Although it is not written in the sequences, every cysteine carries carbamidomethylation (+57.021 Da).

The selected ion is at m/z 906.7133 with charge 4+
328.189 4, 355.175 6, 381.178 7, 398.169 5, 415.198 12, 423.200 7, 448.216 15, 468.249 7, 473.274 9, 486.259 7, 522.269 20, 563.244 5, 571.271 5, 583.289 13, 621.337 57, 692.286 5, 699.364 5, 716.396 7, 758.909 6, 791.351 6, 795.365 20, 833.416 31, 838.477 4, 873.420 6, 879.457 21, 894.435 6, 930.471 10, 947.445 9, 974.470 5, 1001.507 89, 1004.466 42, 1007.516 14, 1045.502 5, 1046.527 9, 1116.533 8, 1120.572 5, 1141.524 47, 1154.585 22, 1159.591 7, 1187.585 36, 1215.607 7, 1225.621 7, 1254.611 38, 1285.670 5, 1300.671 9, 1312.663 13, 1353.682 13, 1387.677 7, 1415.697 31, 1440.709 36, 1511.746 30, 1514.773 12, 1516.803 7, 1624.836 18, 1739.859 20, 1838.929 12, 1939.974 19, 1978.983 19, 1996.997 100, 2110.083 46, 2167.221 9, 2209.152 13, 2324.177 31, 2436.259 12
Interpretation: VHGEVVPDPAWLDVLGTVDLASVLHGGVVEDASDR (very high, 99%)
PTMs: none
Backbone bonds with an ion: 26 of 34
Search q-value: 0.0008
Protein match: Probable allantoicase (alc, A0ABY3Z750)
Position in protein: 206-240
Organism: Streptomyces rimosus
Precursor neutral mass: 3622.824 Da
Order not fixed by the main ion series: V1-E4, P7-D8, G27-V28, A32-R35
Matched peaks: 1996.997 = y20, 1001.507 = b10, 621.337 = b6, 1141.524 = y11, 2110.083 = y21, 1004.466 = y10, 1254.611 = y12, 1187.585 = b11, 1440.709 = y14, 833.416 = b8, 2324.177 = y23, 1415.697 = b13, 1511.746 = y15, 522.269 = b5, 1739.859 = y17, 1939.974 = y19, 1978.983 = y20-H2O, 1624.836 = y16, 448.216 = y4, 1353.682 = y13, 583.289 = internal PAWLD, 2209.152 = y22, 1838.929 = y18, 1514.773 = b14, 415.198 = internal WLD, 930.471 = b9, 947.445 = y9, 1300.671 = b12, 381.178 = y11^3, 423.200 = b4, 1159.591 = a11, 791.351 = y7, 355.175 = internal PAW, 563.244 = y5, 692.286 = y6, 571.271 = y11^2, 328.189 = internal EVV

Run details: Sample organism: Streptomyces rimosus subsp. rimosus. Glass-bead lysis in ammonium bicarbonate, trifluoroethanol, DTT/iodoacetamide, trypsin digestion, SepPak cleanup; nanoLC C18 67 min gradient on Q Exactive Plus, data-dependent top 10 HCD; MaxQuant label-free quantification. Experimental condition: material: cells. The digest was prepared with trypsin. Multiply charged fragments may be listed at their singly charged m/z, since the data were charge-deconvoluted.